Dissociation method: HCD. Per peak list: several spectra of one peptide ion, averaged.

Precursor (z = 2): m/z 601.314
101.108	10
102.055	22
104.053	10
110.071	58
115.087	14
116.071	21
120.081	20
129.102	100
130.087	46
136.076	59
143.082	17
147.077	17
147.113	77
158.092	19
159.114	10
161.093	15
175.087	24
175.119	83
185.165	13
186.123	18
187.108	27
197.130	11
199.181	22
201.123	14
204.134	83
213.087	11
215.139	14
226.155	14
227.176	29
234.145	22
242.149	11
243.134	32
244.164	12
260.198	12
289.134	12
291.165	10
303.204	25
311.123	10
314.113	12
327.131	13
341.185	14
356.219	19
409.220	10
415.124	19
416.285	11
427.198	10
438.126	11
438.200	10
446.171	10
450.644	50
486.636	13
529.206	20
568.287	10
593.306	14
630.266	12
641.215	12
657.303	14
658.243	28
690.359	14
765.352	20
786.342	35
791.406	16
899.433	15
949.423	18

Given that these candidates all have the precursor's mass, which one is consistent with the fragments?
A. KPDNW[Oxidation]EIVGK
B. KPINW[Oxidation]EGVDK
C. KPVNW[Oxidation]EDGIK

KPDNW[Oxidation]EIVGK, choice A.

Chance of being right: 98%
Assigned peaks:
- 129.102: y1-H2O
- 204.134: y2
- 147.113: y1
- 130.087: y1-NH3
- 786.342: b6
- 658.243: internal-PDNW[Oxidation]E
- 187.108: y2-NH3
- 303.204: y3
- 102.055: immonium E
- 529.206: internal-PDNW[Oxidation]
- 186.123: y2-H2O
- 899.433: b7
- 341.185: b3
- 657.303: b5
- 226.155: b2
- 327.131: internal-PDN
- 416.285: y4
- 101.108: a1
- 438.200: b4-NH3
- 446.171: internal-NW[Oxidation]E